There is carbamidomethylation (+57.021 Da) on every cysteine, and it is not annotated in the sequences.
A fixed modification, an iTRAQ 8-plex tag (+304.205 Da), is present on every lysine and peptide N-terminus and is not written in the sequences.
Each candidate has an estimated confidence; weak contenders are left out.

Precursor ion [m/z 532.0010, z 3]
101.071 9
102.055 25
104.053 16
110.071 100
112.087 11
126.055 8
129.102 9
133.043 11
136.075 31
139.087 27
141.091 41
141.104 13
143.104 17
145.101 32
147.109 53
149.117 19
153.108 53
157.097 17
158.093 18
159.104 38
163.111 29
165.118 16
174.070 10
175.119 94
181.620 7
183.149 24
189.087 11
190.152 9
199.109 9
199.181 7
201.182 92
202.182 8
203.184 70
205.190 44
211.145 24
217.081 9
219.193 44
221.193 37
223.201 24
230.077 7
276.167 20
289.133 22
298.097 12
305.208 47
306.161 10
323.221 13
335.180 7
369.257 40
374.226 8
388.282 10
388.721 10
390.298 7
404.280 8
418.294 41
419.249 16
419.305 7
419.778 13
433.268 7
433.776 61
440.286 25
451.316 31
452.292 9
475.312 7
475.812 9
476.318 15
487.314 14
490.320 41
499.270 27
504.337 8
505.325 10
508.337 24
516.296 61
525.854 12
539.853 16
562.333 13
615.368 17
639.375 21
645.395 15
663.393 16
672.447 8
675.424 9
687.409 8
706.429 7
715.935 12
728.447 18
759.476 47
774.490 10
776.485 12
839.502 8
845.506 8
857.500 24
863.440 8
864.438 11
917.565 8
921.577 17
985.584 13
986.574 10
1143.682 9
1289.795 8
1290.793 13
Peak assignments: 102.055: imm. E; 104.053: imm. M; 112.087: imm. R-NH3; 158.093: y1-NH3; 175.119: y1; 289.133: y2-NH3; 306.161: y2; 369.257: b1++; 419.249: y3; 433.776: b2++; 490.320: b3++; 499.270: y4-NH3; 516.296: y4; 539.853: b4++; 615.368: y5; 728.447: y6; 857.500: y7
Peptide: KELVPLMR (99%)
Modified residues: only the fixed ones
Chemical formula: C58[13C]14H128N18[15N]2O17S
Precursor error: -5.4 ppm
Backbone bonds with an ion: 7 of 7
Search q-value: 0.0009

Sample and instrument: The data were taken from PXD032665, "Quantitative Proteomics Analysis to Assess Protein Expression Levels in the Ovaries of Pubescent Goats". Organism of origin: Capra hircus. Sample conditions: strain: Anhui white goat; material: ovary; itraq mix: prepubertal and pubertal ovaries. The sample was digested using trypsin. The mass spectrometer was Q Exactive HF.